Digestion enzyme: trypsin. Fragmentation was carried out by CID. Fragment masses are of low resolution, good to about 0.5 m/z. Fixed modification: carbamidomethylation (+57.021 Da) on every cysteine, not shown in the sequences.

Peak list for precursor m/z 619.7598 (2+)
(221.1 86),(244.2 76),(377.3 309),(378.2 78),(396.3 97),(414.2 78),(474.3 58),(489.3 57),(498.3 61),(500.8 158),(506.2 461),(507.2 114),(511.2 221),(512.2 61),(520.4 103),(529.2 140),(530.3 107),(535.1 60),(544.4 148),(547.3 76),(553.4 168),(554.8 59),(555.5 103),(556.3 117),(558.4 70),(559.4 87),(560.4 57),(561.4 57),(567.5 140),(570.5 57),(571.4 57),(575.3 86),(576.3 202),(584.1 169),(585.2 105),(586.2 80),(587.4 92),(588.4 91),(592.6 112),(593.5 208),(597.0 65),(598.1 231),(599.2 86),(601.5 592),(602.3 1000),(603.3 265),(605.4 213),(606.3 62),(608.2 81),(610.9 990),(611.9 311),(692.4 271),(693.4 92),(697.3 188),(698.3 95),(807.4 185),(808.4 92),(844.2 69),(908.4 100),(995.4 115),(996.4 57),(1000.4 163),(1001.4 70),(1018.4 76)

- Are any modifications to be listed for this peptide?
  No, nothing to report.

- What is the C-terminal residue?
  Aspartate, symbol D.

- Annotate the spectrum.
  m/z 221.1: y2
m/z 377.3: y3
m/z 506.2: y4
m/z 605.4: y5
m/z 692.4: y6
m/z 807.4: y7
m/z 908.4: y8
m/z 995.4: y9
m/z 498.3: y9++
m/z 555.5: y10++
m/z 244.2: b2
m/z 547.3: b5
m/z 1018.4: b9
m/z 553.4: b10++
m/z 414.2: b4-H2O
m/z 529.2: b5-H2O
m/z 1000.4: b9-H2O
m/z 610.9: parent-H2O++
m/z 378.2: y3 M+1
m/z 507.2: y4 M+1
m/z 693.4: y6 M+1
m/z 808.4: y7 M+1
m/z 996.4: y9 M+1

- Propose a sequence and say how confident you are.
  ENSTDSVERSD
Estimated probability: 99%